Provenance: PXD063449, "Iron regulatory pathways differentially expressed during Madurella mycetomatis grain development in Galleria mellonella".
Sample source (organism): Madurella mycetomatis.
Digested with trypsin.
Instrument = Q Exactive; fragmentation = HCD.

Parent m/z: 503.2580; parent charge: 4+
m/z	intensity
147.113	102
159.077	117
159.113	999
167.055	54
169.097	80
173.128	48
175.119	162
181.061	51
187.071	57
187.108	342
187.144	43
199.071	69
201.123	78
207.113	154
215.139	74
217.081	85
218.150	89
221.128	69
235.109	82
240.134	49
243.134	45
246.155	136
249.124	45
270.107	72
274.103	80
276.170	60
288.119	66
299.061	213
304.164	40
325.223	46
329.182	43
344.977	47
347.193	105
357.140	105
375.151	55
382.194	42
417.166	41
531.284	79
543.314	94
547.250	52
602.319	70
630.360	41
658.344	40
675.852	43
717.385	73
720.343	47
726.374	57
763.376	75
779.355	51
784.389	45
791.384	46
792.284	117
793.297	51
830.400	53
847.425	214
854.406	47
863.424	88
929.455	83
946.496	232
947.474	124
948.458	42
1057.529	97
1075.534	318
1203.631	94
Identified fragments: 147.11 is y1 +K | 218.15 is y2 +A | 347.19 is y3 +E | 847.43 is y7 | 946.50 is y8 +V | 1075.53 is y9 +E | 1203.63 is y10 +K | 602.32 is y10^2 | 675.85 is y11^2 +F | 726.37 is y12^2 +T | 187.11 is b2 +SV | 201.12 is y2-NH3 | 329.18 is y3-H2O | 830.40 is y7-NH3 | 1057.53 is y9-H2O | 854.41 is y15-NH3^2 | 169.10 is b2-H2O | 159.11 is a2 | 159.08 is int. SA | 187.07 is int. AD | 199.07 is int. DT-H2O | 217.08 is int. DT | 221.13 is int. TF-CO | 249.12 is int. TF | 270.11 is int. ADT-H2O | 274.10 is int. SAD | 276.17 is int. FK | 288.12 is int. ADT | 375.15 is int. SADT
Ranking: {"SVVSADTFKEVSQREEAK": "99%"}
Chemical formula: C85H140N24O32
Theoretical neutral mass: 2009.0065 Da
Precursor error: -1.8 ppm
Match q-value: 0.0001
Source protein: 60S ribosomal protein L27 (MMYC01_205423, A0A175W1R3)
Protein positions: 93-110
Taxon: Madurella mycetomatis
Order not shown by the fragments: S1-V2, V3-D6, S12-E15